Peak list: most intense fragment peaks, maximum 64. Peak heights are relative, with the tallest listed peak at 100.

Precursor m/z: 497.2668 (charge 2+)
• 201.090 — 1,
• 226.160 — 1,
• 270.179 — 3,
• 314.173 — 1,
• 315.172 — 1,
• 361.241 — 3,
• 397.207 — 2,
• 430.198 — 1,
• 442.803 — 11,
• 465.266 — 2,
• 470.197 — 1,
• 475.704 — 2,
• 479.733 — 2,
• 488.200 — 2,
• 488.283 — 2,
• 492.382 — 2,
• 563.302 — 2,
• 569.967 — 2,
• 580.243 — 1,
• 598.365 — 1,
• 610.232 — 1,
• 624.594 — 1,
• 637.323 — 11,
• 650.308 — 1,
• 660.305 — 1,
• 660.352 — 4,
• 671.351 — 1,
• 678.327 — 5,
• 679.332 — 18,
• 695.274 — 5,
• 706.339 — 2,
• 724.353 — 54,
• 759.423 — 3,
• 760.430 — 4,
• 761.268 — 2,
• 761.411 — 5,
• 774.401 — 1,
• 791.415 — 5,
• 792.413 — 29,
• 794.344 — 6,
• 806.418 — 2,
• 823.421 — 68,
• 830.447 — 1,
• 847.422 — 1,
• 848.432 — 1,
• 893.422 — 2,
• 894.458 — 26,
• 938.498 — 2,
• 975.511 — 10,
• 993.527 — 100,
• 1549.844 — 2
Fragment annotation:
* 361.241 = y2 +K[hydroxyisobutyryl]K
* 637.323 = y4 +EM[Oxidation]
* 724.353 = y5 +S
* 823.421 = y6 +V
* 894.458 = y7 +A
* 270.179 = b3 +VAV
* 847.422 = b7
* 660.352 = y5-CH4SO
* 706.339 = y5-H2O
* 759.423 = y6-CH4SO
* 465.266 = precursor-CH4SO^2
* 993.527 = precursor
* 848.432 = b7 iso1
Top hit: VAVSEM[Oxidation]K[hydroxyisobutyryl]K [0.85]
Calculated monoisotopic mass: 992.5212 Da
Matched intensity: 67%
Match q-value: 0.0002
Source protein: Cytoplasmic aconitate hydratase (Aco1, P28271)
Protein's organism: Mus musculus

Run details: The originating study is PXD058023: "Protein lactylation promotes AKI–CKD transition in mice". Organism(s): Mus musculus. Recorded for this sample: material: kidney. Protein cleavage by trypsin. MS instrument: timsTOF Pro. Fragments with a clear isotope pattern were recalculated as singly charged ions.